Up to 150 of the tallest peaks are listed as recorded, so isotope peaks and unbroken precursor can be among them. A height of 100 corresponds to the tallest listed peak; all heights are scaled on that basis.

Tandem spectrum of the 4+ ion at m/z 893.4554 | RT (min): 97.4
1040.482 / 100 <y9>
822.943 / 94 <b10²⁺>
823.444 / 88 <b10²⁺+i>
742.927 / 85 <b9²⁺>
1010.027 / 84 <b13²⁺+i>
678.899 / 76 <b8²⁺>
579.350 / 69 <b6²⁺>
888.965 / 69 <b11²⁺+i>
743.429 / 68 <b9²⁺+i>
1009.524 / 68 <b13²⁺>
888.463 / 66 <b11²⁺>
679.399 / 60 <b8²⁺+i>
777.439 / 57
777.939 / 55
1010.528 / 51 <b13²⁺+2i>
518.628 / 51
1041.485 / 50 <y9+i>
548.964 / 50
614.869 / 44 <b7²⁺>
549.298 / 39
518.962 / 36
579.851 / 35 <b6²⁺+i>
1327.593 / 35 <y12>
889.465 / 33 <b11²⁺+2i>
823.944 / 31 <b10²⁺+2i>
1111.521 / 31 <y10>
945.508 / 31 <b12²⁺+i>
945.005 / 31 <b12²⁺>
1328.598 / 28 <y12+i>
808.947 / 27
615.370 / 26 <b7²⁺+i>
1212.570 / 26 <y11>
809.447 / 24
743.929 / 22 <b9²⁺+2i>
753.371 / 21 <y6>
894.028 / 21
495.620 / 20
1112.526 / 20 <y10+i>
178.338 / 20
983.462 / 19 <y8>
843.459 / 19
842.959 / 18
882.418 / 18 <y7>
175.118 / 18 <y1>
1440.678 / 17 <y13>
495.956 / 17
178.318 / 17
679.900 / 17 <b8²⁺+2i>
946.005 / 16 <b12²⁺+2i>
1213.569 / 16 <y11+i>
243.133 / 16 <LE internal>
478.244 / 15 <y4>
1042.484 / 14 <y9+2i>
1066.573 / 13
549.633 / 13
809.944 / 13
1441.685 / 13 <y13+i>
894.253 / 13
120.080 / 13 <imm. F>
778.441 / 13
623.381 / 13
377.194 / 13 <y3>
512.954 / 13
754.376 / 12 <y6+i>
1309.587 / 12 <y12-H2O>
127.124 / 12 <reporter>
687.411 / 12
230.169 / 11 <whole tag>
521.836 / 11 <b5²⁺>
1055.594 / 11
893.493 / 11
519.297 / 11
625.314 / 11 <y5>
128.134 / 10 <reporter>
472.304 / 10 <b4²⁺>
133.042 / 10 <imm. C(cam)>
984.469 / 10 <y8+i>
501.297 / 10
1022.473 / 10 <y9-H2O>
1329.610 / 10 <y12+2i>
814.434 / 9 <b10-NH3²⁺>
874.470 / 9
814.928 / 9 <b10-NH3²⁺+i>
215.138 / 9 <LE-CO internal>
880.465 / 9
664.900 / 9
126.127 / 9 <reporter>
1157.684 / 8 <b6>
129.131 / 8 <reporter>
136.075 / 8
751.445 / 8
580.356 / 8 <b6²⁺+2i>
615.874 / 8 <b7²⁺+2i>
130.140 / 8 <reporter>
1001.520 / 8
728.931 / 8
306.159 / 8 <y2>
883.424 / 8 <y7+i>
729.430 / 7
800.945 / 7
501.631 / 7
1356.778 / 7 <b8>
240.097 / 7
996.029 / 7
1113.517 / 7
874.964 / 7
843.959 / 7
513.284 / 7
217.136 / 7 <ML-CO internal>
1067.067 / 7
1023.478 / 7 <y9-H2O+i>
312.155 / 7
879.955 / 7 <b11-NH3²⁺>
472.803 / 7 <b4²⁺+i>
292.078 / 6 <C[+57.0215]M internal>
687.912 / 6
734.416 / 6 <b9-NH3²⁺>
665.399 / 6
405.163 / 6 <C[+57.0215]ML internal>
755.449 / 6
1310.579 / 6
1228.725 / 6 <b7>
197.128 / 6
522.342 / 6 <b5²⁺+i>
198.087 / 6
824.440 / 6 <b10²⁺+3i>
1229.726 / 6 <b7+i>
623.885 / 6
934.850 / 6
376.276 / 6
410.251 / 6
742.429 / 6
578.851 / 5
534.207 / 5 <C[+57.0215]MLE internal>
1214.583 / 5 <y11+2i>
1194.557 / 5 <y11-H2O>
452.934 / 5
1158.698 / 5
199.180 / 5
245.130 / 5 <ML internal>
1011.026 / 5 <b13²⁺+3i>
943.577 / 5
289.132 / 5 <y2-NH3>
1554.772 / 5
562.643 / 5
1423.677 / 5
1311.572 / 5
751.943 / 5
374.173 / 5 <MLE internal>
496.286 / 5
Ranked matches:
#1 [+229.1629]-K[+229.1629]QVEVDAQQC[+57.0215]MLEILDTAGTEQFTAMR - very strong, 99%
Mods: a TMT 6/10/11-plex tag on the N-terminus, a TMT 6/10/11-plex tag on K1 and carbamidomethylation on C10 | Precursor error: -0.2 ppm | Matched intensity: 69% | From protein: Ras-related protein Rap-1b (RAP1B, P61224) | Residues: 42-68 | Taxon: Homo sapiens | Neutral mass: 3569.792 Da

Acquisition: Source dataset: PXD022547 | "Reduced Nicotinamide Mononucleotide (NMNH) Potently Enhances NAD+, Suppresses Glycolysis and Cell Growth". The sample under study is from Homo sapiens. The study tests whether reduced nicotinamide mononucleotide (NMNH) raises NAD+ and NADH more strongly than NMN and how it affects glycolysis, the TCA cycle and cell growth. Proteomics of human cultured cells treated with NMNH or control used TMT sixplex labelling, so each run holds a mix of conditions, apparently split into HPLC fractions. Sample details: material: cultured cells. The digest was prepared with trypsin. How were the spectra acquired? On Orbitrap Fusion Lumos, using HCD.